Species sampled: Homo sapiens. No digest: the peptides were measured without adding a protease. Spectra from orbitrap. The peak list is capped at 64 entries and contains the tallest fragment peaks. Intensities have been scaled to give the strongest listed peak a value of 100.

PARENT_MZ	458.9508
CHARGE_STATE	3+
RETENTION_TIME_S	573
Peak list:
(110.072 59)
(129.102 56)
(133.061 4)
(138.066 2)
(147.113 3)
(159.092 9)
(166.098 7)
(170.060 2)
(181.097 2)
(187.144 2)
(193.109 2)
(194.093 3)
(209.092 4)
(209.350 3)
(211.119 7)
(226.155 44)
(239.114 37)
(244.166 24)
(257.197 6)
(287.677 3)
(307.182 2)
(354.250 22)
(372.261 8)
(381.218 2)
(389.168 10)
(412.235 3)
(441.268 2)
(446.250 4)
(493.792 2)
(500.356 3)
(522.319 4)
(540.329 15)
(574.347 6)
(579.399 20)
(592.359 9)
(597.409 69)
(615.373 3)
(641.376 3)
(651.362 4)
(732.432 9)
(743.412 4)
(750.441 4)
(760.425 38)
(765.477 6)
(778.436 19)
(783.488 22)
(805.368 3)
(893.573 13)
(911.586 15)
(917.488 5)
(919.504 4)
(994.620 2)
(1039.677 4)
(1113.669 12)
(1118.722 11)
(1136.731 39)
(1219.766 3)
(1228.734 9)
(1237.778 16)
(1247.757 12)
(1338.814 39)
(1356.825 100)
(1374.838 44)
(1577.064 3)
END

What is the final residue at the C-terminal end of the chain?
It is lysine (K).

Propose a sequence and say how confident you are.
HTPKKWPKKPK
Match confidence: 99%

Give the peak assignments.
m/z 110.072: H immonium
m/z 129.102: y1-H2O
m/z 147.113: y1
m/z 159.092: W immonium
m/z 211.119: a2
m/z 226.155: y2-H2O
m/z 239.114: b2
m/z 244.166: y2
m/z 257.197: int KK
m/z 287.677: b5-H2O^2
m/z 354.250: y3-H2O
m/z 372.261: y3
m/z 412.235: int KWP
m/z 446.250: b4-H2O
m/z 500.356: y4
m/z 540.329: int PKKW
m/z 574.347: b5-H2O
m/z 592.359: b5
m/z 597.409: y5
m/z 750.441: a6
m/z 760.425: b6-H2O
m/z 765.477: int PKKWPK
m/z 778.436: b6
m/z 783.488: y6
m/z 911.586: y7
m/z 1039.677: y8
m/z 1113.669: b9-H2O
m/z 1136.731: y9
m/z 1219.766: y10-H2O
m/z 1228.734: b10
m/z 1237.778: y10
m/z 1374.838: precursor